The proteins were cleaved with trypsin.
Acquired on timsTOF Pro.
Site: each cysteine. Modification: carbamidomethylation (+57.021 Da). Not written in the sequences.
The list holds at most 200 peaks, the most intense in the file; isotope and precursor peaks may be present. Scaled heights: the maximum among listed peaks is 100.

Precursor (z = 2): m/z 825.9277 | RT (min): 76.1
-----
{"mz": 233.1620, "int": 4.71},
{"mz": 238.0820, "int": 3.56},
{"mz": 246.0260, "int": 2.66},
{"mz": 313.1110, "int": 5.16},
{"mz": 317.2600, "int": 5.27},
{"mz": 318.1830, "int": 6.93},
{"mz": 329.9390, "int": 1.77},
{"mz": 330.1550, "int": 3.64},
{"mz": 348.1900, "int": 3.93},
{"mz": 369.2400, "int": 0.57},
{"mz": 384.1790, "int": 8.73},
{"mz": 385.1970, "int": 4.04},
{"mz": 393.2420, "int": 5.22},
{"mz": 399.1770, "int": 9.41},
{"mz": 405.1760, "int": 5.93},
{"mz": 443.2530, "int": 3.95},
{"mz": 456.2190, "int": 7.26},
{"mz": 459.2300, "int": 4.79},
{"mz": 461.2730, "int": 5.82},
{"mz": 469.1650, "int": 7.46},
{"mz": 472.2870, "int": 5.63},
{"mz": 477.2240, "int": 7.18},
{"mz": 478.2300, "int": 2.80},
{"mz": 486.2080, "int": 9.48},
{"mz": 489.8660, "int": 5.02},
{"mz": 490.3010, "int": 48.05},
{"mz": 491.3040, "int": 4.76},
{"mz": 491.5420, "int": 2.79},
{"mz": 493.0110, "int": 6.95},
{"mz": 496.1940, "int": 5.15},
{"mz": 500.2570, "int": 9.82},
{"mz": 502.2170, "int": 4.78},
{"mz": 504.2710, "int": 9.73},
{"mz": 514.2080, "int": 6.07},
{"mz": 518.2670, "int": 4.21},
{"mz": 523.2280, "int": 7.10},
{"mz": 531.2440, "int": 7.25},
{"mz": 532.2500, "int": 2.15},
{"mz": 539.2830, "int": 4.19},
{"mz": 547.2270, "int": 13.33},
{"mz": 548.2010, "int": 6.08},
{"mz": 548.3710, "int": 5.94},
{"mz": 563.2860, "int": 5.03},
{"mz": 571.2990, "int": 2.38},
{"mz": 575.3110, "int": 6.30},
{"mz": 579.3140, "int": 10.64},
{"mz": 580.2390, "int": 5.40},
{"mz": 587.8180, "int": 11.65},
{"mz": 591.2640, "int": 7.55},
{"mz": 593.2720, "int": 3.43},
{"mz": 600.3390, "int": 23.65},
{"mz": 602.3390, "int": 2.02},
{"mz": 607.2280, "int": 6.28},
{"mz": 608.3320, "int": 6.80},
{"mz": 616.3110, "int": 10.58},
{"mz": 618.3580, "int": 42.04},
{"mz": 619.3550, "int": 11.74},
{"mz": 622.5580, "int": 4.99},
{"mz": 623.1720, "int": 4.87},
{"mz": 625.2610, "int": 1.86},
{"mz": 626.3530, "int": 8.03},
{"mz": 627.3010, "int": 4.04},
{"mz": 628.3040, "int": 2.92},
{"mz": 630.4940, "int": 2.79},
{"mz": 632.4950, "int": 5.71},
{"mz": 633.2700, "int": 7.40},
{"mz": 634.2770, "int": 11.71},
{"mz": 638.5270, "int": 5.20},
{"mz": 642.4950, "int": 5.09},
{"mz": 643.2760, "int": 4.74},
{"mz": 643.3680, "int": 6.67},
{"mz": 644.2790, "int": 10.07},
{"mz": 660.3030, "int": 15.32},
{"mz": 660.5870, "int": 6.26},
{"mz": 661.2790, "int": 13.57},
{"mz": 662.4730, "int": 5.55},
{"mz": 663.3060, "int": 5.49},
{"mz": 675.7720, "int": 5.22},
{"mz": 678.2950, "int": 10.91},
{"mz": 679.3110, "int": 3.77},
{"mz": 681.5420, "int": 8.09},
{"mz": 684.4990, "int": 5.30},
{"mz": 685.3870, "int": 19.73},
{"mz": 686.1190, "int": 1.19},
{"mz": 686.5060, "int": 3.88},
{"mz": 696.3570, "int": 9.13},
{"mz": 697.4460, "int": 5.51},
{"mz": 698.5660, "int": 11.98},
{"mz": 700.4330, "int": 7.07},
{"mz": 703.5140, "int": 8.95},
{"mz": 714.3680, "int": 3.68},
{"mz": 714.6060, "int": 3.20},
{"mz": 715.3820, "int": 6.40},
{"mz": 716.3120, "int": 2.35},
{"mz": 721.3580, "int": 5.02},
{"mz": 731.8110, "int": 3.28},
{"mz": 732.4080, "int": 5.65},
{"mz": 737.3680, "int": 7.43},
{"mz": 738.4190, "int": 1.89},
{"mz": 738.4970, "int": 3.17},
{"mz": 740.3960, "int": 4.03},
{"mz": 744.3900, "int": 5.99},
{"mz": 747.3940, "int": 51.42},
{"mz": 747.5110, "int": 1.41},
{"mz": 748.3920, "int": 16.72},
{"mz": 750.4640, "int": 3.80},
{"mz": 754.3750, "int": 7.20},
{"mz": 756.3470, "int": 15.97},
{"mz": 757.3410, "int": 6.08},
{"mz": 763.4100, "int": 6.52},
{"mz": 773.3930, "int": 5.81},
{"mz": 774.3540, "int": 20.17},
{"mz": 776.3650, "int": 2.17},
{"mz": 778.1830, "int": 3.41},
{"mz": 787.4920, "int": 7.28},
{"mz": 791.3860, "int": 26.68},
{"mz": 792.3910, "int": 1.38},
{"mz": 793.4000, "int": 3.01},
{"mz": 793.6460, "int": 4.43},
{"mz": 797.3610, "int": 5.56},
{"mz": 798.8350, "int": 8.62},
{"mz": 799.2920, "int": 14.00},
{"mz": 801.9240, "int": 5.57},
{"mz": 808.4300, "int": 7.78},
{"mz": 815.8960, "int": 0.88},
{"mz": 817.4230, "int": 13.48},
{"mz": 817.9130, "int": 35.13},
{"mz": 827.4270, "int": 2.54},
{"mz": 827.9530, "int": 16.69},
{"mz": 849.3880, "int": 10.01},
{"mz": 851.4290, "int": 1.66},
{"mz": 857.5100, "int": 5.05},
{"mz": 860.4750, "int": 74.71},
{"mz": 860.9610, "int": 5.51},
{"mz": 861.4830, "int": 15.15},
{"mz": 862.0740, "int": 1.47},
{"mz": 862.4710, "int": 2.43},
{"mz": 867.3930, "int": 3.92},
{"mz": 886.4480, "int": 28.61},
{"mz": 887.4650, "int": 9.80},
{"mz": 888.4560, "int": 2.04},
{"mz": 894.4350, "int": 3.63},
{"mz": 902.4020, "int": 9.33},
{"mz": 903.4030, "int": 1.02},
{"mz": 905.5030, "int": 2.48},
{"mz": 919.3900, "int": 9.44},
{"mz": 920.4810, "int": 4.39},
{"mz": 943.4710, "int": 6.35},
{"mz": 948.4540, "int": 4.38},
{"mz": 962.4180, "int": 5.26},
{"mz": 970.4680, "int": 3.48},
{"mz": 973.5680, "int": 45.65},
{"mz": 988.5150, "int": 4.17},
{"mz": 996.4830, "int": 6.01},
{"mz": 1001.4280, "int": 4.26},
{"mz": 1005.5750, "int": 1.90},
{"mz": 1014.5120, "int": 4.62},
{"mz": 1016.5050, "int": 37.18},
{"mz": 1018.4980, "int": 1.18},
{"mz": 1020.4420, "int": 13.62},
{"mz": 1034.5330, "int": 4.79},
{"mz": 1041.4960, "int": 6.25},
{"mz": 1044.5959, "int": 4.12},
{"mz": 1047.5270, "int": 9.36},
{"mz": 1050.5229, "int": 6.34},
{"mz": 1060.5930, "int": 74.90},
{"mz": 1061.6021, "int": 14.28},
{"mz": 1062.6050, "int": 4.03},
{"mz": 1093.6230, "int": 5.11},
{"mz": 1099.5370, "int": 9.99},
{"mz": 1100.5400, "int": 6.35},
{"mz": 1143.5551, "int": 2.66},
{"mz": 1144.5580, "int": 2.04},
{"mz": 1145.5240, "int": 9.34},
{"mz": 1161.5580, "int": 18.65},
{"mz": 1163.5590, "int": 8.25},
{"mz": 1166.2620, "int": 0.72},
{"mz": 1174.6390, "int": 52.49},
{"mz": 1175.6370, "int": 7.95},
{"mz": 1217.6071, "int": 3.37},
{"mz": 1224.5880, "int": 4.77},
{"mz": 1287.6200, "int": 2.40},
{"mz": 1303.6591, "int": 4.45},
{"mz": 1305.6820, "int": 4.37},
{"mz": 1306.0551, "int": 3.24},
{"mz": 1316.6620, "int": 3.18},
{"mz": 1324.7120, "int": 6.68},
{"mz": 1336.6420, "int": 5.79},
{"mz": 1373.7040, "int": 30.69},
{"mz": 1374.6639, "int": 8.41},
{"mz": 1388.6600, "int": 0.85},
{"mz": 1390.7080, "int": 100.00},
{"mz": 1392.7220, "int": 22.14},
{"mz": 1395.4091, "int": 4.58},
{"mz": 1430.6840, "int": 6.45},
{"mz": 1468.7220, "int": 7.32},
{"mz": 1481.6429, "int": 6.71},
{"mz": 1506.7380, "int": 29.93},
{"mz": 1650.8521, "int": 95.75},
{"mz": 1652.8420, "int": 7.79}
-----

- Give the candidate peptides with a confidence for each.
  FLSENSLLEQPFVK, high

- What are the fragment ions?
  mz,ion
233.1620,a2
348.1900,b3
393.2420,y3
472.2870,y4-18
477.2240,b4
478.2300,b4 isotope
490.3010,y4
491.3040,y4 isotope
579.3140,y10-17^2+
587.8180,y10^2+
591.2640,b5
618.3580,y5
660.3030,b6-18
661.2790,b6-17
678.2950,b6
747.3940,y6
748.3920,y6 isotope
773.3930,b7-18
774.3540,b7-17
791.3860,b7
792.3910,b7 isotope
817.4230,p-17^2+
860.4750,y7
861.4830,y7 isotope
886.4480,b8-18
887.4650,b8-17
973.5680,y8
1016.5050,b9-17
1060.5930,y9
1061.6021,y9 isotope
1062.6050,y9 2nd isotope
1143.5551,b10-18
1144.5580,b10-18 isotope
1161.5580,b10
1174.6390,y10
1175.6370,y10 isotope
1303.6591,y11
1373.7040,y12-17
1388.6600,b12-17
1390.7080,y12
1650.8521,p

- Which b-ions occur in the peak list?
  b3, b4, b5, b6, b7 and b10.